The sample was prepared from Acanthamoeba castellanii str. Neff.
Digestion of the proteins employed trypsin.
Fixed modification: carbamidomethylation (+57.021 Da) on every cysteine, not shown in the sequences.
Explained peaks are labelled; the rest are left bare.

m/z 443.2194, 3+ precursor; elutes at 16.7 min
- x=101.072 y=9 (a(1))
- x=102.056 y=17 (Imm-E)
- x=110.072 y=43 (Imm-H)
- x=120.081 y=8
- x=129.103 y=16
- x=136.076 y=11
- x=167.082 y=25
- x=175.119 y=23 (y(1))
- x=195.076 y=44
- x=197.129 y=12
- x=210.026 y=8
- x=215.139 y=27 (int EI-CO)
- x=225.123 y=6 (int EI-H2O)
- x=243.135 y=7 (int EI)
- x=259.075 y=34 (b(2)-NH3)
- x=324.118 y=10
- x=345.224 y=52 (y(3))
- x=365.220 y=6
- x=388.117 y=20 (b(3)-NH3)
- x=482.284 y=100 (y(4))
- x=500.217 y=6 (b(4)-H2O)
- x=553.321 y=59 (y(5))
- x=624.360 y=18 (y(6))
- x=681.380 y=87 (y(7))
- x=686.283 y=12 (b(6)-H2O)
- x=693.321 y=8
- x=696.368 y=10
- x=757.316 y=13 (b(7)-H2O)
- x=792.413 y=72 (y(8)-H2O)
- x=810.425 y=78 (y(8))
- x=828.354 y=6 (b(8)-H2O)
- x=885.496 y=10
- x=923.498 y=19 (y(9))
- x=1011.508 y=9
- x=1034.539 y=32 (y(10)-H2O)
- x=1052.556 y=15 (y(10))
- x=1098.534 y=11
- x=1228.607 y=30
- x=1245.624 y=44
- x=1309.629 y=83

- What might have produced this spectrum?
  QM[+15.9949]EIEGAAHGLR
Assignment confidence: 0.99

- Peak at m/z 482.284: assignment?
  You are looking at y(4) at m/z 482.284, which corresponds to the last 4 residues (HGLR), charge 1+.

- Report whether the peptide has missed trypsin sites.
  No missed cleavages.

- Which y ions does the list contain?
  y1, y3, y4, y5, y6, y7, y8, y9 and y10.

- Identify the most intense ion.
  That peak, m/z 482.284, is y(4): the last 4 residues (HGLR), charge 1+.